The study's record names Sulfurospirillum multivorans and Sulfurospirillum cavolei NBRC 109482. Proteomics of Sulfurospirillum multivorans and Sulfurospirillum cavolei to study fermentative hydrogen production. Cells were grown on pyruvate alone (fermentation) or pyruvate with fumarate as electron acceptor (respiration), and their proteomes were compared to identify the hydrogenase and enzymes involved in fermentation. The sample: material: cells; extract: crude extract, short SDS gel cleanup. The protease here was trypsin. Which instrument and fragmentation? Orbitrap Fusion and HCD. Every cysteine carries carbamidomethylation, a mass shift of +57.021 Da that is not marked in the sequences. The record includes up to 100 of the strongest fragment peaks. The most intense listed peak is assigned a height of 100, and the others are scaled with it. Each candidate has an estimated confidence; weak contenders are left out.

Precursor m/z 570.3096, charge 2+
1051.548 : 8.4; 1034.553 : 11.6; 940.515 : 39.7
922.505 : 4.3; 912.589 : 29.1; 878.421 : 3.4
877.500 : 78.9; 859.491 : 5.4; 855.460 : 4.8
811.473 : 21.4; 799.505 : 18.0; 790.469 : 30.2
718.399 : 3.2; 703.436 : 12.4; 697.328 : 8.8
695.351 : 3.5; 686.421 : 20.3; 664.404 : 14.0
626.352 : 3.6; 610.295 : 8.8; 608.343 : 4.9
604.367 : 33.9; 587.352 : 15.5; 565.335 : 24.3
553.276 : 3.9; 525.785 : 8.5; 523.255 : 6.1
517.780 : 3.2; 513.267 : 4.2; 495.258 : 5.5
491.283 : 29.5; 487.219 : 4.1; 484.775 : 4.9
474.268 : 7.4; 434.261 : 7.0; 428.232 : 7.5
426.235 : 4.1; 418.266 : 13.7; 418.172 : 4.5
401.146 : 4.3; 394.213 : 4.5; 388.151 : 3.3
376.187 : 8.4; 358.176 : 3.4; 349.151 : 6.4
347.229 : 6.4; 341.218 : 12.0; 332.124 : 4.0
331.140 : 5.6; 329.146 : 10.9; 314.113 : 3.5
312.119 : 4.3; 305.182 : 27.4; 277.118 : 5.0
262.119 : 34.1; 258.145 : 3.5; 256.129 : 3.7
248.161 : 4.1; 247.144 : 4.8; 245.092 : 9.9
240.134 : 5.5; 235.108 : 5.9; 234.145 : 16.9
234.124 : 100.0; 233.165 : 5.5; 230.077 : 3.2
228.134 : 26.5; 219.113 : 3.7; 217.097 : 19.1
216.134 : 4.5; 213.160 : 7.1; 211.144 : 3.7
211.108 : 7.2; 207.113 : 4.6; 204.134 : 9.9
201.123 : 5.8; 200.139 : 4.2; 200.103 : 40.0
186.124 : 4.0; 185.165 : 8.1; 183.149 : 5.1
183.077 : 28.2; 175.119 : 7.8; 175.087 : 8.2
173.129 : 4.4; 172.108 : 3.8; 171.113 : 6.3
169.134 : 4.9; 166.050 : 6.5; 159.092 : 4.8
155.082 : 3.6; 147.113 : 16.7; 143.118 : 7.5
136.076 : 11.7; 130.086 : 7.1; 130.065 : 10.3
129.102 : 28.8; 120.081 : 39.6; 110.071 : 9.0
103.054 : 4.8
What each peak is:
147.113 → y1 +K
204.134 → y2 +G
305.182 → y3 +T
418.266 → y4 +I
565.335 → y5 +F
664.404 → y6 +V
811.473 → y7 +F
940.515 → y8 +E
200.103 → b2 +AQ
329.146 → b3 +E
129.102 → y1-H2O
130.086 → y1-NH3
186.124 → y2-H2O
922.505 → y8-H2O
1051.548 → y9-NH3
525.785 → y9-H2O++
183.077 → b2-NH3
312.119 → b3-NH3
172.108 → a2
358.176 → int(EFV-H2O)
376.187 → int(EFV)
394.213 → int(FVF)
523.255 → int(EFVF)
120.081 → immonium F
Assignment: AQEFVFITGK (prob. 0.99)
Mods: none | Molecular formula: C54H82N12O15 | Matched intensity: 32% | Residues the ladder does not order: A1-Q2
Likely co-fragmented peptide: VQLLVITPTR (2+), giving y1 175.119, b2 228.134, b3 341.218, y4 474.268, y5 587.352, y6 686.421, y7 799.505, y8 912.589